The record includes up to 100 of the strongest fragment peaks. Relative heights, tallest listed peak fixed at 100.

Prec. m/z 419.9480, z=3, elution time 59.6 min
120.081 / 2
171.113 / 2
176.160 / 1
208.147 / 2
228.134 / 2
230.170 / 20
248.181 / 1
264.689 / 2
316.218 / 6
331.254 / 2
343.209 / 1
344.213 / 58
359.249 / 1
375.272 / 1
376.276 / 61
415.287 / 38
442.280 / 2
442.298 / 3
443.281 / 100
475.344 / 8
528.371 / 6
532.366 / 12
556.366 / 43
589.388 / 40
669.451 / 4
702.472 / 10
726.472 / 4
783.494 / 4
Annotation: 376.276 -> y1 +K(tmt) | 475.344 -> y2 +V | 532.366 -> y3 +G | 589.388 -> y4 +G | 702.472 -> y5 +L | 344.213 -> b1 +(tmt)-N | 443.281 -> b2 +V | 556.366 -> b3 +I | 669.451 -> b4 +L | 726.472 -> b5 +G | 783.494 -> b6 +G | 359.249 -> y1-NH3 | 316.218 -> a1 | 415.287 -> a2 | 528.371 -> a3 | 171.113 -> internal LG | 228.134 -> internal LGG | 230.170 -> cleaved tag
ID: (tmt)-NVILGGVK(tmt) (prob. 99%)
PTMs: a TMT 6/10/11-plex tag on the N-terminus and a TMT 6/10/11-plex tag on K8
Chemical formula: C52[13C]8H106N12[15N]2O14
Precursor mass error: -0.0 ppm
Intensity explained: 96%
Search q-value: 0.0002
From protein: E1 ubiquitin-activating enzyme (Uba1, Q8T0L3)
Location: 235-242
Protein's organism: Drosophila melanogaster
Order not shown by the fragments: none

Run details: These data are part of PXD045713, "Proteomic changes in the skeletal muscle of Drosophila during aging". The sample was obtained from Drosophila melanogaster. Digestion protease: trypsin. How were the spectra acquired? On Orbitrap Fusion, using HCD.